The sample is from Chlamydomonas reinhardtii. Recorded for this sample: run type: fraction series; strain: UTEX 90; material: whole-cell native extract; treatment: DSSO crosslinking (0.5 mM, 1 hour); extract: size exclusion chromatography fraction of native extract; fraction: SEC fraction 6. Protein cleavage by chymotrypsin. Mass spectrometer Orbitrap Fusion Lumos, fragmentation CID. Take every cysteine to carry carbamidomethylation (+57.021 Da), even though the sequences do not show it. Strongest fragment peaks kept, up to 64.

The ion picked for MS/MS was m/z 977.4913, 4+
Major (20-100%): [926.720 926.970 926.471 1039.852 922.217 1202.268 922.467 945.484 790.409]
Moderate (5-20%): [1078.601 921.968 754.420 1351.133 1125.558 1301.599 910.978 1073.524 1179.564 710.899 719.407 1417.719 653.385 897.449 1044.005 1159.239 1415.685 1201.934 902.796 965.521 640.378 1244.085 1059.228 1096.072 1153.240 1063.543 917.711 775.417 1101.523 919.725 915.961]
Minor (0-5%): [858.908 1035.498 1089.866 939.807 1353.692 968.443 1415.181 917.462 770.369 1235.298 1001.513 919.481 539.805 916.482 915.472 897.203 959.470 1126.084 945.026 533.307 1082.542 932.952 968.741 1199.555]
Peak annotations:
533.307 → y_4
790.409 → y_7
1073.524 → y_10
858.908 → y_15++
1044.005 → y_18++
1101.523 → y_19++
1179.564 → y_21++
1244.085 → y_22++
1301.599 → y_23++
1351.133 → y_24++
1415.181 → y_25++
1089.866 → y_29+++
640.378 → b_5
754.420 → b_6
965.521 → b_8
1078.601 → b_9
539.805 → b_9++
653.385 → b_11++
710.899 → b_12++
775.417 → b_13++
910.978 → b_16++
1096.072 → b_19++
1353.692 → b_23++
902.796 → b_23+++
1417.719 → b_24++
945.484 → b_24+++
1001.513 → b_26+++
1039.852 → b_27+++
1082.542 → b_29+++
1125.558 → b_30+++
1159.239 → b_31+++
1201.934 → b_32+++
1035.498 → y_18-NH3++
1202.268 → b_32+++ 13C
1415.685 → y_25++ 13C
Proposed sequence: RILQENPNLKVDEGVDQLEERTEQPADGAETKVW
Confidence in the match: 99%
Molecular formula: C167H268N48O60
Error: -0.9 ppm
Intensity explained: 48%
Bond coverage: 19 of 33
Protein: Eukaryotic translation initiation factor 3 subunit C (CHLRE_04g217550v5, A0A2K3DTD5)
Location: 325-358